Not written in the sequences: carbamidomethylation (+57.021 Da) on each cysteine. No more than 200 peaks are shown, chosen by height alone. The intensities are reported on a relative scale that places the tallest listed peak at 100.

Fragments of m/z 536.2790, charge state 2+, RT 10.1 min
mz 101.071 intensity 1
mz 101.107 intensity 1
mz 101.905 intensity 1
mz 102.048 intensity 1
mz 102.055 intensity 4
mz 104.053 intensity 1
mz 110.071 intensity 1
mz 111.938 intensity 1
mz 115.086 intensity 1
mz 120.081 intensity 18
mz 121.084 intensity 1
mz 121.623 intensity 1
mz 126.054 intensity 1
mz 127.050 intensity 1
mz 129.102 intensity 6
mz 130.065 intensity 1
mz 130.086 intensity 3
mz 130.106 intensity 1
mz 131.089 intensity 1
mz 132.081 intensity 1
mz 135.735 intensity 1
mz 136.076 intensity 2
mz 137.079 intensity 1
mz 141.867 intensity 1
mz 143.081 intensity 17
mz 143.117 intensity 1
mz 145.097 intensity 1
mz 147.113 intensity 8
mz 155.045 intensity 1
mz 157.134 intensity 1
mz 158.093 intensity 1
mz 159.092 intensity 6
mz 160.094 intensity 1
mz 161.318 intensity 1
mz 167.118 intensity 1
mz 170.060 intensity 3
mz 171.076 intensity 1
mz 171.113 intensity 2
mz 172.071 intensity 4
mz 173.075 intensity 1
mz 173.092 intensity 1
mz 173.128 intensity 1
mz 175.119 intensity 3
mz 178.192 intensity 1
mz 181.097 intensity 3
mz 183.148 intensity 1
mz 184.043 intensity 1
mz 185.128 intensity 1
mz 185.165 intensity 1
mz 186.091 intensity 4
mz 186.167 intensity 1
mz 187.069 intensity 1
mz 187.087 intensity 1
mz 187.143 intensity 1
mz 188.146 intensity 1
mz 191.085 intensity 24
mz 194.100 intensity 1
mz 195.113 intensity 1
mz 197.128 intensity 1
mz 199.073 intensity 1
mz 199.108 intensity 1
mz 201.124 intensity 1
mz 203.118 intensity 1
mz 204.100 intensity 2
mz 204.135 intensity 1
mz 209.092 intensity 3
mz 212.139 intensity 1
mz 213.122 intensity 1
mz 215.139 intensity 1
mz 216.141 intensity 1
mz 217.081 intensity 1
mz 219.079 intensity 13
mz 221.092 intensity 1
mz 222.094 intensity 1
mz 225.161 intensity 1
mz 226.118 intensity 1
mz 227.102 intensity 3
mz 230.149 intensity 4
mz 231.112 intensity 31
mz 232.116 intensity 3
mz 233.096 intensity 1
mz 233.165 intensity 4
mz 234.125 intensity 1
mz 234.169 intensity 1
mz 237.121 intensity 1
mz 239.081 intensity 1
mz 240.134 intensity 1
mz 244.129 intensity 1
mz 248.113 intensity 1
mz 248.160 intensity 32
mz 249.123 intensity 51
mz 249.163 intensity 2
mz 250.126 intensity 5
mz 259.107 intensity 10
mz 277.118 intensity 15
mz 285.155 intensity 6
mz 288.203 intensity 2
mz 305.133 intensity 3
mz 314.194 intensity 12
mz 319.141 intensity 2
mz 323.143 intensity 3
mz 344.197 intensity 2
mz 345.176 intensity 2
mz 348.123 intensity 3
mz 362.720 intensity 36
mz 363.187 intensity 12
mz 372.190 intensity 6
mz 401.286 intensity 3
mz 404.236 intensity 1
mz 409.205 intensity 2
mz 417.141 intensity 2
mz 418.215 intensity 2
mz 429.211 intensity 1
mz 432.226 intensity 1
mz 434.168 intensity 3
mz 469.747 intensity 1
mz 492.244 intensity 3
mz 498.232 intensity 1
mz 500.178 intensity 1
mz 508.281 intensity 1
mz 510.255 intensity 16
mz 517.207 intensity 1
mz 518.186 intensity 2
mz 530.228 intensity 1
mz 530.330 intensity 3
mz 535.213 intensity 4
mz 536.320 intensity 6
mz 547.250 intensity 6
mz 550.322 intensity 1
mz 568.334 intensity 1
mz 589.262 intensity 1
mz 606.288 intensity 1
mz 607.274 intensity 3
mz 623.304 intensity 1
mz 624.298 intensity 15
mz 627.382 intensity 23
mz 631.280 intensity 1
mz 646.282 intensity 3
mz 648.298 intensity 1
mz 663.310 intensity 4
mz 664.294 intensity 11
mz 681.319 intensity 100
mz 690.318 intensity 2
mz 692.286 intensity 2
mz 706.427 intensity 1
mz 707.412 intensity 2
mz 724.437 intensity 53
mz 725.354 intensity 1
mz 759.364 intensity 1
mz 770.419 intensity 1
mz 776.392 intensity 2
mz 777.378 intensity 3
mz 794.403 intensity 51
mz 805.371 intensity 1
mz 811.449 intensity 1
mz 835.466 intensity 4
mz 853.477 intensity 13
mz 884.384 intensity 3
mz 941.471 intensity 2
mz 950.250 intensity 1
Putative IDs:
#1 SMEPPEILR | very strong, 99%
Theoretical neutral mass: 1070.5430 Da | Precursor mass error: +0.4 ppm | Explained intensity: 26% | Bond coverage: 7 of 8 | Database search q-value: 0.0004 | Neutral mass: 1070.543 Da | Order taken from the database: S1-M2
Annotation:
m/z 175.119: y1
m/z 288.203: y2
m/z 401.286: y3
m/z 530.330: y4
m/z 627.382: y5
m/z 314.194: y5^2
m/z 724.437: y6
m/z 362.720: y6^2
m/z 853.477: y7
m/z 219.079: b2
m/z 348.123: b3
m/z 158.093: y1-NH3
m/z 706.427: y6-H2O
m/z 707.412: y6-NH3
m/z 835.466: y7-H2O
m/z 191.085: a2
m/z 550.322: internal PPEIL
m/z 102.055: Imm-E
m/z 104.053: Imm-M

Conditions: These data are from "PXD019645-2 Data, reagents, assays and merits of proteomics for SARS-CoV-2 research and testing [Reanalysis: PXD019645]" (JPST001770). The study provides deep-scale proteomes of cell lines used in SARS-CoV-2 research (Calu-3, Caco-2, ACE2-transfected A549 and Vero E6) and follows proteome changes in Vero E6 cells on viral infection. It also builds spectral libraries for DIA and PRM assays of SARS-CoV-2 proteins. The protein sample was treated with trypsin for digestion. The data come from Orbitrap Fusion Lumos.